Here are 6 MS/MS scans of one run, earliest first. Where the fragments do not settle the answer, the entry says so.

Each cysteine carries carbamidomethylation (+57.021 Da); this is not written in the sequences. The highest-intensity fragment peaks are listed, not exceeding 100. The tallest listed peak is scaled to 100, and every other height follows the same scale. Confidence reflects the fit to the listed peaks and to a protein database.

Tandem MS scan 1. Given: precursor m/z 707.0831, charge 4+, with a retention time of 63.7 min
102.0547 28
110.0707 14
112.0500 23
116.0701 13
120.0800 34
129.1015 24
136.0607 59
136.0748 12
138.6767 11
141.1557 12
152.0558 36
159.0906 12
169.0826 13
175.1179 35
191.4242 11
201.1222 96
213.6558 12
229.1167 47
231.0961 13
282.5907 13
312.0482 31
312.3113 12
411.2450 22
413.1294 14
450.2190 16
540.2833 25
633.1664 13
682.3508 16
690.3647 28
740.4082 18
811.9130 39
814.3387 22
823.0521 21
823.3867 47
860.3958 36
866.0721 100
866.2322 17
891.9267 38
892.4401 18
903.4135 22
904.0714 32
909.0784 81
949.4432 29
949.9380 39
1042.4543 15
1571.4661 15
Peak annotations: y1 +R (175.1179), y3 +HV (411.2450), y4 +E (540.2833), y6 +SL (740.4082), y12(2+) (690.3647), y14(2+) +GW (811.9130), y15(2+) +C (891.9267), y16(2+) +D (949.4432), y21(3+) (823.0521), y22(3+) +E (866.0721), y23(3+) +E (909.0784), b2 +VE (229.1167), b9 (1042.4543), a2 (201.1222), imm E (102.0547), imm H (110.0707), imm W (159.0906), y21(3+) isotope (823.3867), y16(2+) isotope (949.9380)
Match: VEECRGPVDCGWGRPISESLEHVR as its M+1 isotope 90%
Theoretical neutral mass: 2823.3181 Da; Intensity explained: 57%

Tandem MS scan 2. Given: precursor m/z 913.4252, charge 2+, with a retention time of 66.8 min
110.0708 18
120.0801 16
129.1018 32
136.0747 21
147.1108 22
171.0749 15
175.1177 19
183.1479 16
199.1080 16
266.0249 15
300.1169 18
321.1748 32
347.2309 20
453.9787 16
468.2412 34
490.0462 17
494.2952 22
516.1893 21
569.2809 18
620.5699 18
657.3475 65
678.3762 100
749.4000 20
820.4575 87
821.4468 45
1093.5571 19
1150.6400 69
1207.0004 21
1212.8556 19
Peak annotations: y1 +K (147.1108), y3 +SS (321.1748), y4 +F (468.2412), y6 +PL (678.3762), y8 +AA (820.4575), y1-18 (129.1018), b2-18 (171.0749), b5-18 (516.1893), imm F (120.0801)
Match: STDTEEDNIAAPLFSSK as its M+1 isotope 85%
Theoretical neutral mass: 1823.8425 Da; Intensity explained: 42%

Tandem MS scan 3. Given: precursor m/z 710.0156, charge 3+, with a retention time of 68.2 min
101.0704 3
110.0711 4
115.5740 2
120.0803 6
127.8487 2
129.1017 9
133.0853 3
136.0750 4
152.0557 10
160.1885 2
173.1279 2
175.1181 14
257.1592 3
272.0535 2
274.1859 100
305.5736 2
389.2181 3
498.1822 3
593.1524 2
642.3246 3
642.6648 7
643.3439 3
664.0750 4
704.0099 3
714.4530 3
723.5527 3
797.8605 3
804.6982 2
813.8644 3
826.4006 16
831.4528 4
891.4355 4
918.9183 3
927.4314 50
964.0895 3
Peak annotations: -
Match: unassigned

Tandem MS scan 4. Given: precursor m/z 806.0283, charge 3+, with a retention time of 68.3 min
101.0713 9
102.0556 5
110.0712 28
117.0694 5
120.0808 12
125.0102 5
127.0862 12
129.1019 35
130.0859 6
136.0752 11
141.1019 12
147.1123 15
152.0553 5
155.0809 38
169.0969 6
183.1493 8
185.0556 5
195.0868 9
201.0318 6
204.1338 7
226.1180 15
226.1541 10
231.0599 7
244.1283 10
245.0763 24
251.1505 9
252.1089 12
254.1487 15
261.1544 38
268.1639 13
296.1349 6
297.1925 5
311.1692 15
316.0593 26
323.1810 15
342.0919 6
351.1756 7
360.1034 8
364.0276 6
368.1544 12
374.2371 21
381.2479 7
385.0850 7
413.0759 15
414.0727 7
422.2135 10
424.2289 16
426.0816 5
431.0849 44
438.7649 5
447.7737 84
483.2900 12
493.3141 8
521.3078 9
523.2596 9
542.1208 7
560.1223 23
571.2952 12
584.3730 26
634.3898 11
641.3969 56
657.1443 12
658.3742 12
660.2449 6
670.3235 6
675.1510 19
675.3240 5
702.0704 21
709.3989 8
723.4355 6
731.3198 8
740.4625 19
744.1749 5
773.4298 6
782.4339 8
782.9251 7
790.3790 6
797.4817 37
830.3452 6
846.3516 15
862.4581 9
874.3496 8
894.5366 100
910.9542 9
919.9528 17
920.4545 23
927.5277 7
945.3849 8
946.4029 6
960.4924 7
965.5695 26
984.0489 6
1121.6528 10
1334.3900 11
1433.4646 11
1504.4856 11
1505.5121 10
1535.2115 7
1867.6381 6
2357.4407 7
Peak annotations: y1 +K (147.1123), y2 +N (261.1544), y3 +I (374.2371), y5 +PI (584.3730), y6 +G (641.3969), y7 +V (740.4625), y8 +G (797.4817), y9 +P (894.5366), y9(2+) (447.7737), y10 +A (965.5695), y10(2+) (483.2900), y12 +GV (1121.6528), y14(2+) +GH (658.3742), y16(2+) +FT (782.4339), y17(2+) +C (862.4581), y18(2+) +D (919.9528), y1-18 (129.1019), y1-17 (130.0859), y2-17 (244.1283), y7-17 (723.4355), y16-18(2+) (773.4298), y18-18(2+) (910.9542), internal PG-28 (127.0862), internal AP-28 (141.1019), internal PG (155.0809), internal AP (169.0969), internal GH (195.0868), internal APG (226.1180), internal DD (231.0599), internal DE (245.0763), internal GHG (252.1089), internal PGV (254.1487), internal VAP (268.1639), internal TGH (296.1349), internal PGVG (311.1692), internal DDE-18 (342.0919), internal GHGV (351.1756), internal DDE (360.1034), internal GPII (381.2479), internal PGVGPI (521.3078), imm E (102.0556), imm H (110.0712), imm F (120.0808), y18(2+) isotope (920.4545)
Match: CGDDEDCFTGHGVAPGVGPIINK as its M+1 isotope 99%
Theoretical neutral mass: 2414.0631 Da; Intensity explained: 61%

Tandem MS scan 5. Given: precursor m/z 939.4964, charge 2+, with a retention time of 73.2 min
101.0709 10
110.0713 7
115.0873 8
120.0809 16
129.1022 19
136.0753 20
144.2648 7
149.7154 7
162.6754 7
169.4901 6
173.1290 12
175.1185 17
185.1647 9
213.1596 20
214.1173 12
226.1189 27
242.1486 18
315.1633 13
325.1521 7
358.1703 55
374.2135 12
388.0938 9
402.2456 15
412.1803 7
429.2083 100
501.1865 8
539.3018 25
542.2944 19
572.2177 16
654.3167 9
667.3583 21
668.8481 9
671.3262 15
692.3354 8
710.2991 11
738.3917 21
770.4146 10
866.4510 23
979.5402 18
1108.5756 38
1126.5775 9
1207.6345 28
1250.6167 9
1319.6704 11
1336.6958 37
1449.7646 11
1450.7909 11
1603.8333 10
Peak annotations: y1 +R (175.1185), y3 +NL (402.2456), y4 +H (539.3018), y5 +Q (667.3583), y6 +A (738.3917), y7 +Q (866.4510), y8 +L (979.5402), y9 +E (1108.5756), y10 +V (1207.6345), y11 +E (1336.6958), y11(2+) (668.8481), y12 +L (1449.7646), b3 +[Carbamyl]-TVN (358.1703), b4 +A (429.2083), b5 +L (542.2944), b6 +E (671.3262), b7 +V (770.4146), y11-17 (1319.6704), b2-18 (226.1189), b4-17 (412.1803), b6-17 (654.3167), internal VN (214.1173), internal LQ (242.1486), imm Q (101.0709), imm H (110.0713)
Match: [Carbamyl]-TVNALEVELQAQHNLR 90%
Theoretical neutral mass: 1876.9755 Da; Precursor mass error: +1.4 ppm; Intensity explained: 69%

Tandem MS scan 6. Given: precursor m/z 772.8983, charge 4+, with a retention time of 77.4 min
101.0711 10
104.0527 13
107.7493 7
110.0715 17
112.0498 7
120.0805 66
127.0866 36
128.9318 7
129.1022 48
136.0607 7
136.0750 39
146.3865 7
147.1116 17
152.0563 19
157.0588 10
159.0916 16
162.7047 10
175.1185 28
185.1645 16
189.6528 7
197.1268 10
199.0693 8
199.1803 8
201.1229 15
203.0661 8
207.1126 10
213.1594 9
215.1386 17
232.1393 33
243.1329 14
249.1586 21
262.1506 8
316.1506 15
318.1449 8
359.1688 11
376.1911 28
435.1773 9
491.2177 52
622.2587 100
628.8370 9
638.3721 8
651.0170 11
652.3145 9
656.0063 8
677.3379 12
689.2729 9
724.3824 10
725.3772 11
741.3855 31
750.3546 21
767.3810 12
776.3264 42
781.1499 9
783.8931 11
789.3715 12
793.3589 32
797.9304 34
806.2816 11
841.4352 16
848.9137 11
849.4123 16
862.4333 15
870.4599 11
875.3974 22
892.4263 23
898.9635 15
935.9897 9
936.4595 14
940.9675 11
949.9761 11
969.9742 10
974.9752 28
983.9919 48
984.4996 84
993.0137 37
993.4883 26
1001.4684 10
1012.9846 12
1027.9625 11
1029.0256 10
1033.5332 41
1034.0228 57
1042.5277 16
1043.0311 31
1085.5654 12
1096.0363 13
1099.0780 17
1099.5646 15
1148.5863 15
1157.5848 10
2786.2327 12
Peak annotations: y1 +R (175.1185), y2 +S (262.1506), y3 +N (376.1911), y4 +D (491.2177), y5 +M (622.2587), y6 +K[Carbamyl] (793.3589), y7 +V (892.4263), y18(2+) (1029.0256), b12(2+) (741.3855), b13(2+) +I (797.9304), b14(2+) +S (841.4352), b15(2+) +D (898.9635), b17(2+) +TS (993.0137), b18(2+) +V (1042.5277), b19(2+) +I (1099.0780), y3-17 (359.1688), y6-17 (776.3264), y7-17 (875.3974), b10-17(2+) (628.8370), b16-17(2+) (940.9675), b17-18(2+) (983.9919), b17-17(2+) (984.4996), b18-18(2+) (1033.5332), b18-17(2+) (1034.0228), a2 (249.1586), internal VL-28 (185.1645), internal IS (201.1229), internal SD (203.0661), internal VL (213.1594), internal EI-28 (215.1386), internal EI (243.1329), internal ISD (316.1506), imm Q (101.0711), imm M (104.0527), imm H (110.0715), imm Y (136.0750), b18(2+) isotope (1043.0311)
Match: LYEEEIRVLQAHISDTSVIVK[Carbamyl]MDNSR 90%
Theoretical neutral mass: 3087.5659 Da; Precursor mass error: -0.6 ppm; Intensity explained: 57%

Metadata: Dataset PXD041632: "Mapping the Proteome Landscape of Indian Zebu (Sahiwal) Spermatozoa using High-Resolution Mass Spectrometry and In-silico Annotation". Organism(s): Bos taurus. Conditions of this sample: strain: Sahiwal; material: spermatozoa. Cleaved with trypsin. MS used: maXis.